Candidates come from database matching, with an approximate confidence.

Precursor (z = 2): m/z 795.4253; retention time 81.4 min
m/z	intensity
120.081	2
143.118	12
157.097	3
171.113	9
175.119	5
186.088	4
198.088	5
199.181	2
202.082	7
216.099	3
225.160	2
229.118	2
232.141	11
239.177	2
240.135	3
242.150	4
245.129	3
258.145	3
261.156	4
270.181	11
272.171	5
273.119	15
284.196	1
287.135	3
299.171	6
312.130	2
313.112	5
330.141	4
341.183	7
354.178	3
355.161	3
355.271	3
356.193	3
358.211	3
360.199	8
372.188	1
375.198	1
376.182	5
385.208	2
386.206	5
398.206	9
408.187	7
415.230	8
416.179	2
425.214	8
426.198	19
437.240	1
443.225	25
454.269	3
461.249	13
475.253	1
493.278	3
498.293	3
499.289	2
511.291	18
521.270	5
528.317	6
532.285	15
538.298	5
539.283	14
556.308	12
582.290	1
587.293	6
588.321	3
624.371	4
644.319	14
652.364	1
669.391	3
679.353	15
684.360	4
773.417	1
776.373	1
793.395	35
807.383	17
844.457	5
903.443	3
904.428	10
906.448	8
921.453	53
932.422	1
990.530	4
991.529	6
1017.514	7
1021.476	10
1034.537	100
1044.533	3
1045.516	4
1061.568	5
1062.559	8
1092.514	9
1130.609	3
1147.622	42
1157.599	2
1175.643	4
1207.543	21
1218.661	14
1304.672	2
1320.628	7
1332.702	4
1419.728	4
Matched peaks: [(120.081, "imm F"), (143.118, "a2"), (171.113, "b2"), (175.119, "y1"), (186.088, "NA internal"), (202.082, "SN internal"), (232.141, "y2"), (240.135, "b3-H2O"), (242.150, "LQ internal"), (258.145, "b3"), (273.119, "SNA internal"), (299.171, "NAI internal"), (354.178, "b4-H2O"), (355.161, "b4-NH3"), (356.193, "LQN internal"), (360.199, "y3"), (372.188, "b4"), (386.206, "LSNA internal"), (415.230, "a5"), (425.214, "b5-H2O"), (426.198, "b5-NH3"), (443.225, "b5"), (461.249, "y4"), (528.317, "a6"), (532.285, "y5"), (538.298, "b6-H2O"), (539.283, "b6-NH3"), (556.308, "b6"), (652.364, "b7-NH3"), (669.391, "b7"), (679.353, "y6"), (776.373, "y7-NH3"), (793.395, "y7"), (903.443, "y8-H2O"), (904.428, "y8-NH3"), (921.453, "y8"), (1017.514, "y9-NH3"), (1034.537, "y9"), (1147.622, "y10"), (1218.661, "y11"), (1332.702, "y12"), (1419.728, "y13")]
Assignment: GLSNAILQNFATQGR, 0.99
Molecular formula: C68H112N22O22; Monoisotopic mass: 1588.8322 Da; Bonds covered: 13 of 14; Source protein: TonB-dependent receptor (F7D13_11040, A0ABX6EM50); Protein positions: 359-373
Likely interfering peptide: GSAAELAFANALVNNK/2 at m/z 795.42, with b3 216.099, y2 261.156, b4 287.135, y3 375.198, b5 416.179, y10 1061.568

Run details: Sample species: Methylocystis hydrogenophila. Recorded for this sample: strain: SC2; material: cells. Cleavage enzyme: trypsin. Instrument | Q Exactive.